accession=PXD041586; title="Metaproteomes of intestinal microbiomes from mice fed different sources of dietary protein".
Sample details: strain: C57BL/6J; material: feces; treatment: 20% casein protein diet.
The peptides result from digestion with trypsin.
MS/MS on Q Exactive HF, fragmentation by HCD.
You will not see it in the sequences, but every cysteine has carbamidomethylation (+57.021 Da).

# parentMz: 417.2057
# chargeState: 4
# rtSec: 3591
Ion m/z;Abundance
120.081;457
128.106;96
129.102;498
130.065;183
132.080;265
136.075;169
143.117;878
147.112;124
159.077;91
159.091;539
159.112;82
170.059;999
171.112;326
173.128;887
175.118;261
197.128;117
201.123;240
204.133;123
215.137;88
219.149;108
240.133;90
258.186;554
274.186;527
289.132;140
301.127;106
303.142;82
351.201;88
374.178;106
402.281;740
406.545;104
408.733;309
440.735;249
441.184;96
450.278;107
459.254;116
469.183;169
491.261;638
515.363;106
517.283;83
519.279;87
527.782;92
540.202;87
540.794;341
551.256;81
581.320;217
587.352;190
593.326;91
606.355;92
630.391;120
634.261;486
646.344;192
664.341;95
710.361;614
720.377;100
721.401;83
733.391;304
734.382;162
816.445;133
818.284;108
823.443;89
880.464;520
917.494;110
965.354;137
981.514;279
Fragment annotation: y1+ 175.12, y2+ 274.19, y3+ 402.28, y4+ 515.36, y4++ 258.19, y5+ 630.39, y7+ 816.45, y7++ 408.73, y8+ 917.49, y8++ 459.25, y9++ 527.78, y10+++ 406.55, imm F 120.08, imm Y 136.08, imm W 159.09
Peptide matches:
* WFDYHTGEDIKVR: 0.99
Chemical formula: C77H108N20O22 | Theoretical neutral mass: 1664.7947 Da | Share of listed intensity explained: 28% | Cleavages seen: 9 of 12 | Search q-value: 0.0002 | From protein: Sucrase-isomaltase, intestinal (Sis, F8VQM5) | Order not fixed by the main ion series: W1-D3, G7-E8